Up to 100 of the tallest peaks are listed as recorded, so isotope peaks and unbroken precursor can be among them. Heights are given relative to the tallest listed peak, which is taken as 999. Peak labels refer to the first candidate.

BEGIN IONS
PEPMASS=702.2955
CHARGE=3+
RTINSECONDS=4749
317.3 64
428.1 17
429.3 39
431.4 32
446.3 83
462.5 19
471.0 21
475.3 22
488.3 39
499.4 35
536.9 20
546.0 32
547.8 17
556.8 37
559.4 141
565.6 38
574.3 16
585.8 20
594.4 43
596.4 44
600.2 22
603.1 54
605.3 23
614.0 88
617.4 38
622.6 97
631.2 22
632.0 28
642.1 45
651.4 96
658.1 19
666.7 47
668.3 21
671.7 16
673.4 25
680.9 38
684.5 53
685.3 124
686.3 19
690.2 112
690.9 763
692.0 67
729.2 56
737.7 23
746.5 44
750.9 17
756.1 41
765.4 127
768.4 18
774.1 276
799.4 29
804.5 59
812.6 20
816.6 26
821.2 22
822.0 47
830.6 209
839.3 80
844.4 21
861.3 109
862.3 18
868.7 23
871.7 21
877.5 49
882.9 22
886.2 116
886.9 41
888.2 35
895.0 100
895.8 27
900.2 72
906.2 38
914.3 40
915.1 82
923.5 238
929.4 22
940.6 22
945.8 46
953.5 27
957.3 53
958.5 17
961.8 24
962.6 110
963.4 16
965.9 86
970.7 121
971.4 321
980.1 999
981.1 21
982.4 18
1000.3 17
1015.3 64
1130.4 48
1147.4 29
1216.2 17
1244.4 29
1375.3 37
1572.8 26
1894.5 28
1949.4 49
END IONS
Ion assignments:
317.3,y3
431.4,y8++
446.3,y4
488.3,y9++
546.0,y10++
559.4,y5
565.6,b11++
614.0,b12-H2O++ or b6
622.6,b12++
651.4,b13++ or y12-H2O++
673.4,y6-NH3
690.2,y6
729.2,b7
746.5,y14++
774.1,b15++
804.5,y7
830.6,b16++
839.3,y16++
844.4,y8-NH3
861.3,y8
862.3,y8 isotope
886.2,b17-H2O++ or b17-NH3++
895.0,b17++
900.2,b9
915.1,b18-NH3++
923.5,b18++
980.1,b19++
1015.3,b10
1130.4,b11
1244.4,b12
Top candidate: [Gln->pyro-Glu]-QSDDGKDGNDDNGNMLEGLK (0.99)
Molecular formula: C82H129N25O38S; Theoretical neutral mass: 2103.8651 Da; Precursor error: -0.2 ppm; Intensity explained: 50%; Backbone bonds with an ion: 14 of 19; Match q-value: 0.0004; Source protein: Spider silk-constituting element SpiCE-NMi1 (SpiCE-NMi1, A0A8X6WI55); Protein positions: 645-664

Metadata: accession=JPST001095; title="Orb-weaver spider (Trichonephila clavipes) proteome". Sampled organism(s): Trichonephila clavipes. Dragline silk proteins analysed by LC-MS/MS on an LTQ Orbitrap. The sample: material: dragline silk. Proteins were subjected to digestion with trypsin. Spectrometer: LTQ Orbitrap. Low-resolution MS/MS; allow 0.5 m/z on fragment masses.